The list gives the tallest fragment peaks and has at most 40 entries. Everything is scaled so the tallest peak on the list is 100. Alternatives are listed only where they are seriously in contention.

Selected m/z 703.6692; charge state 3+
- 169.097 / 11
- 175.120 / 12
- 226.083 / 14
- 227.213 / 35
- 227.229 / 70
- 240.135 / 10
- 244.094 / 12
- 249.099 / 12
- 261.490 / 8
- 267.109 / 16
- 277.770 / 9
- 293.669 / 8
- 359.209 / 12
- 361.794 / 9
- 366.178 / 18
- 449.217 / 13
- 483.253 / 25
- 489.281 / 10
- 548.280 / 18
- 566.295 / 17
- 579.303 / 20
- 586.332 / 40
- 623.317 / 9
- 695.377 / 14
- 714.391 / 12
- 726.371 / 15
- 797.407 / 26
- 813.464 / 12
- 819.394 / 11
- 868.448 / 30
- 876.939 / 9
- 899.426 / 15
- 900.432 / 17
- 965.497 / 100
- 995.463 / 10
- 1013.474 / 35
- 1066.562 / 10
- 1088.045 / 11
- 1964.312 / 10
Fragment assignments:
y5+: 579.303
y6+: 726.371
y7+: 797.407
y8+: 868.448
y9+: 965.497
y9++: 483.253
b2+: 267.109
b3+: 366.178
b5+: 566.295
b6+: 623.317
b8+: 899.426
b9+: 1013.474
b2-H2O+: 249.099
b4-H2O+: 449.217
b5-H2O+: 548.280
b9-H2O+: 995.463
internal-PA: 169.097
internal-EN-H2O: 226.083
internal-PAA: 240.135
internal-EN: 244.094
b8+ M+1: 900.432
Candidate: EHVTVGFENMPAAFMGMLK
Assignment confidence: 99%
Other candidates: n/a
Intensity explained: 59% | Backbone bonds with an ion: 11 of 18 | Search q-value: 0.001 | Protein match: Prostaglandin reductase 1 (ptgr1.1, Q5PRB9) | Neutral mass: 2107.986 Da

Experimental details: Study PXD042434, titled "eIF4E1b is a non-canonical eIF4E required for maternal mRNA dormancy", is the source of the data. The sample comes from Danio rerio. Digestion enzyme: trypsin. Fragmentation used: HCD.